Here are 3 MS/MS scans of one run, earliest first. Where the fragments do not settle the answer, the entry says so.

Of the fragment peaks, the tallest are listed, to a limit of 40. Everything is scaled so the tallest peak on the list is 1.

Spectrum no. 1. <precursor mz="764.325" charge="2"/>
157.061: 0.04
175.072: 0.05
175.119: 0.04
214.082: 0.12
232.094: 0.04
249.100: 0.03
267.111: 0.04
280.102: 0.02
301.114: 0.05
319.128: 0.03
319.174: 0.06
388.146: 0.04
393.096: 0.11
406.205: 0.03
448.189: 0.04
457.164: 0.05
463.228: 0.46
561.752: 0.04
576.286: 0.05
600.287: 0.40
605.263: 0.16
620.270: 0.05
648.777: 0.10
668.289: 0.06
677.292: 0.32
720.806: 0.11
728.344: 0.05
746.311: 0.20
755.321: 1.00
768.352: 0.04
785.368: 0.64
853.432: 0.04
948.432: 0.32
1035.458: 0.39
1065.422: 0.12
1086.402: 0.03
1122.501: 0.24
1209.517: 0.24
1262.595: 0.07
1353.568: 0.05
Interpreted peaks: 175.119 y1, 319.174 y3, 406.205 y4, 463.228 y5, 600.287 y6, 728.344 y7, 785.368 y8, 948.432 y9, 1035.458 y10, 1122.501 y11, 561.752 y11²⁺, 1209.517 y12, 605.263 y12²⁺, 648.777 y13²⁺, 1353.568 y14, 677.292 y14²⁺, 720.806 y15²⁺, 175.072 b2, 232.094 b3, 319.128 b4, 1065.422 b11, 768.352 y8-NH3, 668.289 y14-H2O²⁺, 157.061 b2-H2O, 214.082 b3-H2O, 301.114 b4-H2O, 388.146 b5-H2O, 755.321 parent-H2O²⁺
Possible identities:
#1 SSGSSSSYGQHGSGSR | 99%
Monoisotopic mass: 1526.6346 Da

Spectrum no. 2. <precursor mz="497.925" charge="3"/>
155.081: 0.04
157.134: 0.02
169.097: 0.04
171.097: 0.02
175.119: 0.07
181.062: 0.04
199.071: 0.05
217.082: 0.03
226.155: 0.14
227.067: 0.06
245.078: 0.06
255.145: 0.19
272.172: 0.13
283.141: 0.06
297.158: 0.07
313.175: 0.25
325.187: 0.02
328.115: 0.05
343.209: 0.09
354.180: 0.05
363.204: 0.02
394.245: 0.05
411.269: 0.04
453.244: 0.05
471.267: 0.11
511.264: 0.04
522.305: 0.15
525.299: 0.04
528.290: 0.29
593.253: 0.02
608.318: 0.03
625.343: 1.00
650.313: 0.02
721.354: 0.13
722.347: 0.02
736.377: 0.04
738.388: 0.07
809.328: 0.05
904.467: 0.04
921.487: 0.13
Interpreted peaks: 175.119 y1, 272.172 y2, 343.209 y3, 471.267 y4, 528.290 y5, 625.343 y6, 313.175 y6²⁺, 921.487 y9, 525.299 y10²⁺, 245.078 b2, 255.145 y2-NH3, 511.264 y5-NH3, 608.318 y6-NH3, 736.377 y7-NH3, 904.467 y9-NH3, 227.067 b2-H2O, 328.115 b3-H2O, 650.313 b6-H2O, 721.354 b7-H2O, 217.082 a2, 155.081 internal PG, 169.097 internal PA, 226.155 internal PK, 283.141 internal QPG, 297.158 internal PAQ, 354.180 internal AQPG, 394.245 internal PKPA, 522.305 internal PKPAQ
Possible identities:
#1 EDTPKPAQPGQAPR | 99%
Monoisotopic mass: 1490.7478 Da

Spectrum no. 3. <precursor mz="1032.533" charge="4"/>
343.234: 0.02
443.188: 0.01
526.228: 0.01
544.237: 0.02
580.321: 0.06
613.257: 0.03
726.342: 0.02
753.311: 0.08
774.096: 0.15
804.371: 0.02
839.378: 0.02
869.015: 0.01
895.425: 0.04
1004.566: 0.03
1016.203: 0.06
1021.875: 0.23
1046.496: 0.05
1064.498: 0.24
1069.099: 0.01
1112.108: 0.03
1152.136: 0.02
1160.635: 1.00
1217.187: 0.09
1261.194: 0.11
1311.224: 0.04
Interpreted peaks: 580.321 y11²⁺, 1004.566 y19²⁺, 1112.108 y21²⁺, 1160.635 y22²⁺, 774.096 y22³⁺, 1217.187 y23²⁺, 1311.224 y25²⁺, 1021.875 y30³⁺, 753.311 b7, 1064.498 b10, 804.371 b16²⁺, 1152.136 y22-NH3²⁺, 1046.496 b10-H2O, 839.378 b17-NH3²⁺, 895.425 b18-H2O²⁺, 443.188 internal PGSSN, 544.237 internal PGSSNT
Possible identities:
#1 SDEVNHAPTIPGSSNTSLPSQSNAPR[Methyl]PLVPPGFASTILEK | 35%

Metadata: The sample originates from Arabidopsis thaliana. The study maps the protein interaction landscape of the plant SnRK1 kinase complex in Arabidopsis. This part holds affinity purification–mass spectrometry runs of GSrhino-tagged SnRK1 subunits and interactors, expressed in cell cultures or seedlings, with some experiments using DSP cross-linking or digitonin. For digestion, trypsin was used.